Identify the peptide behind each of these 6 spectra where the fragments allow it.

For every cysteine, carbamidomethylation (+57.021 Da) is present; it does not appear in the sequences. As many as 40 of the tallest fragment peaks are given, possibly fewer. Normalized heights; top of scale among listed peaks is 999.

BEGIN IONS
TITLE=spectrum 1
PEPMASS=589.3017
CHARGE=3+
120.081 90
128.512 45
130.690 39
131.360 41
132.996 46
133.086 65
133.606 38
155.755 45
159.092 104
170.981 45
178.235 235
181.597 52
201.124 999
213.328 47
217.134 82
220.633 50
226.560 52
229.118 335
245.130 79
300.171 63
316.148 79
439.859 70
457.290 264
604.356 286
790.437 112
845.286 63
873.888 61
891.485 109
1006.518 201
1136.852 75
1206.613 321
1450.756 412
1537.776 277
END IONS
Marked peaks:
457.29	y4
604.36	y5
790.44	y6
891.49	y7
1006.52	y8
1206.61	y10
1450.76	y12
1537.78	y13
229.12	b2
316.15	b3
220.63	y4-NH3++
201.12	a2
217.13	int(PF-CO)
245.13	int(PF)
120.08	imm. F
159.09	imm. W
Call: DLSPFSLDTWFGRPK [99%]
Matched intensity: 78% | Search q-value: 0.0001 | Stretches of unproven order: D1-L2, P4-F5, S6-L7, G12-K15

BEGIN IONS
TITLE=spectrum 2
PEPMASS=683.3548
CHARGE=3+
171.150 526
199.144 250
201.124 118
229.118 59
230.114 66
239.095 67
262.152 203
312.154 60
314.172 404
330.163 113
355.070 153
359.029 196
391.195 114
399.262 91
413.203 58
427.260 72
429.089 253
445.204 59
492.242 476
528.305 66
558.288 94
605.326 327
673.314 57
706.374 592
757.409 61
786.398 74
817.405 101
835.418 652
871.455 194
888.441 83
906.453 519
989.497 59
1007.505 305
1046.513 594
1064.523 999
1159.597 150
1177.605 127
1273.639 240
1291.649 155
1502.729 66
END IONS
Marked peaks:
262.15	y2
391.20	y3
492.24	y4
605.33	y5
706.37	y6
835.42	y7
906.45	y8
1007.51	y9
1064.52	y10
1177.61	y11
1291.65	y12
199.14	b2
314.17	b3
427.26	b4
528.31	b5
757.41	b7
871.46	b8
817.41	y7-H2O
888.44	y8-H2O
989.50	y9-H2O
1046.51	y10-H2O
1159.60	y11-H2O
1273.64	y12-H2O
171.15	a2
399.26	a4
201.12	int(DI-CO)
229.12	int(DI)
230.11	int(TQ)
445.20	int(TTQN)
Call: VVDITTQNLGTAETLTESR [99%]
Matched intensity: 87% | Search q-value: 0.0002 | Stretches of unproven order: T6-Q7, S18-R19

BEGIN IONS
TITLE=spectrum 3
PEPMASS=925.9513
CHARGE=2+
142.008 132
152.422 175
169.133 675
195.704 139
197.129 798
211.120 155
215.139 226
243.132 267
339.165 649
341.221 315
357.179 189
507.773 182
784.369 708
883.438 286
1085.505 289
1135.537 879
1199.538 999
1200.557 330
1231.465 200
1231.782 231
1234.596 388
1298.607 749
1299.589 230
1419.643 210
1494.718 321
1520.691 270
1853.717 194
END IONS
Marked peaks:
784.37	y6
883.44	y7
1085.51	y9
1199.54	y10
1298.61	y11
1494.72	y13
243.13	b2
357.18	b3
1135.54	y10-CH4SO
339.17	b3-H2O
215.14	a2
169.13	int(PV-CO)
197.13	int(PV)
Call: ELNPVVNSDVFNM(+15.99)QTK [90%]
Matched intensity: 69% | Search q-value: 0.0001 | Stretches of unproven order: E1-L2, P4-V5, S8-D9, F11-K16

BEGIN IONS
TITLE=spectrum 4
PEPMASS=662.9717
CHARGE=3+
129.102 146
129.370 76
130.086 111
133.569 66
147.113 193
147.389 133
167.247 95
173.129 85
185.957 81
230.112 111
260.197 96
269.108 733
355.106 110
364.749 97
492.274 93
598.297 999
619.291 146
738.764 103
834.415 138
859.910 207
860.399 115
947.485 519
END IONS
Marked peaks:
147.11	y1
260.20	y2
834.42	y7
947.49	y8
859.91	y15++
619.29	y16+++
269.11	b2
129.10	y1-H2O
130.09	y1-NH3
Call: MHDADNNNKLDGCELIK [90%]
Matched intensity: 51% | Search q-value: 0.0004 | Stretches of unproven order: D3-K9, D11-L15

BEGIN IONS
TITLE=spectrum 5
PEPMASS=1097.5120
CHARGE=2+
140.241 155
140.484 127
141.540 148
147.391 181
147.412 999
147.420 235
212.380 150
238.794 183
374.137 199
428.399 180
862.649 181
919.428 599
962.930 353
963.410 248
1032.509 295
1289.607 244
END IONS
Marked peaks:
919.43	y8
1032.51	y9
1289.61	y11
962.93	y16++
374.14	int(PEM(+15.99))
Call: VGLPEM(+15.99)DFEQLCQNAAVEK [60%]

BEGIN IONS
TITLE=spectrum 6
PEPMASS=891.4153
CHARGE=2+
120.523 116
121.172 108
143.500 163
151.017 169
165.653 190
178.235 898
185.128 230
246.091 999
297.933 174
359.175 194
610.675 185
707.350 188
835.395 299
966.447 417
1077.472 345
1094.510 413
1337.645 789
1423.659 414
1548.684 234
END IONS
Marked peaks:
707.35	y6
835.40	y7
966.45	y8
1094.51	y9
1423.66	y12
246.09	b2
359.18	b3
1077.47	y9-NH3
185.13	int(AL)
Call: MNLSELQMQCTALDK [90%]
Matched intensity: 54% | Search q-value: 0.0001 | Stretches of unproven order: M1-N2, S4-L6, C10-K15

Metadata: The study covers Spodoptera frugiperda and Trichoplusia ni. Cleavage enzyme: trypsin. Fragment m/z values are singly charged equivalents where a charge could be assigned, and as recorded otherwise.